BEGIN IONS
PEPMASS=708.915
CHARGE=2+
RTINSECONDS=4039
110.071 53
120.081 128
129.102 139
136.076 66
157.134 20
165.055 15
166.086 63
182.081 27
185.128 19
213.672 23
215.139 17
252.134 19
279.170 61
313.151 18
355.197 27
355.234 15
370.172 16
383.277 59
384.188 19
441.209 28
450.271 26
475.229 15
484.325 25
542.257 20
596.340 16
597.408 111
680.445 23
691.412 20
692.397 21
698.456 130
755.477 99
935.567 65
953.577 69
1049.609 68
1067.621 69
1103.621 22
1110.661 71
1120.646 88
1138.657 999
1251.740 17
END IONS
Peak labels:
166.086,y(1)
279.170,y(2)
383.277,b(3)
484.325,b(4)
597.408,b(5)
698.456,b(6)
755.477,b(7)
953.577,b(9)
1067.621,b(10)
1138.657,b(11)
1251.740,b(12)
680.445,b(6)-H2O
935.567,b(9)-H2O
1049.609,b(10)-H2O
1120.646,b(11)-H2O
1110.661,a(11)
157.134,internal AI-CO
185.128,internal AI
215.139,internal IT
313.151,internal PTN
370.172,internal GPTN
384.188,internal PTNA
120.081,imm(F)
Best hit: RIITLTGPTNAIF
Confidence: very strong
Monoisotopic mass: 1415.8136 Da; Explained intensity: 80%; Bond coverage: 9 of 12; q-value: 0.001; Protein match: Poly(rC)-binding protein 1 (PCBP1, Q15365); Residues the ladder does not order: R1-I3, P8-T9

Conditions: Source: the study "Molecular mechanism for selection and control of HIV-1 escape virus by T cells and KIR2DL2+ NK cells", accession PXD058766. Organisms in this study: Homo sapiens and Human immunodeficiency virus 1. Sample details: strain: CD4.221-C*12:02; material: B lymphoblastoid cells; treatment: HIV-1 NL4-3 PolV472A infection; genotype: virus Pol V472A mutant; time: 3 days post infection; extract: HLA class I peptides (W6/32 immunoprecipitation); fraction: even fraction pool. No protease digestion was performed before the peptides were measured. What were the spectra measured on? Q Exactive HF.